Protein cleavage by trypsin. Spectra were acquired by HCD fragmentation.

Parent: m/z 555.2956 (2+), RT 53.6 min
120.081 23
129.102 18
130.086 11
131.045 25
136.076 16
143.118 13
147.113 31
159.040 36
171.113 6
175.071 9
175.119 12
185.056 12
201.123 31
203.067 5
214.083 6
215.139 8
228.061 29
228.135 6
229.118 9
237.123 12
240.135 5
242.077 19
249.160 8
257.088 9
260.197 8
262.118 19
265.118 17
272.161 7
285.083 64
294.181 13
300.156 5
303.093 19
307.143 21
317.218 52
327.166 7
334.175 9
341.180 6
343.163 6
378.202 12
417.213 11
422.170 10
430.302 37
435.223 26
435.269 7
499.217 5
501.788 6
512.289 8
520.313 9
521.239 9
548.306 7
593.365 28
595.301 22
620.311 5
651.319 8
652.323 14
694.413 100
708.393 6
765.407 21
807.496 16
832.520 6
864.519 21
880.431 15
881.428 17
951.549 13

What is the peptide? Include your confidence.
#1 [+43.0058]-DSGITYLGIK (99%)

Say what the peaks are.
[(147.11, "y1"), (260.20, "y2"), (317.22, "y3"), (430.30, "y4"), (593.37, "y5"), (694.41, "y6"), (807.50, "y7"), (864.52, "y8"), (951.55, "y9"), (159.04, "b1"), (303.09, "b3"), (129.10, "y1-H2O"), (130.09, "y1-NH3"), (228.06, "b2-H2O"), (285.08, "b3-H2O"), (499.22, "b5-H2O"), (131.05, "a1"), (143.12, "int GI-CO"), (171.11, "int GI"), (215.14, "int IT"), (237.12, "int TY-CO"), (265.12, "int TY"), (272.16, "int GIT"), (334.18, "int YLG"), (378.20, "int ITY"), (435.22, "int GITY"), (136.08, "imm Y")]

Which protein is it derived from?
Dual specificity protein phosphatase 3 (DUSP3, P51452), residues 80 to 89.

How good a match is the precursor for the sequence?
The theoretical m/z is 555.2955, which gives an error of +0.2 ppm.

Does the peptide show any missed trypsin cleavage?
It has none.

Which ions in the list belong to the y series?
y1, y2, y3, y4, y5, y6, y7, y8 and y9.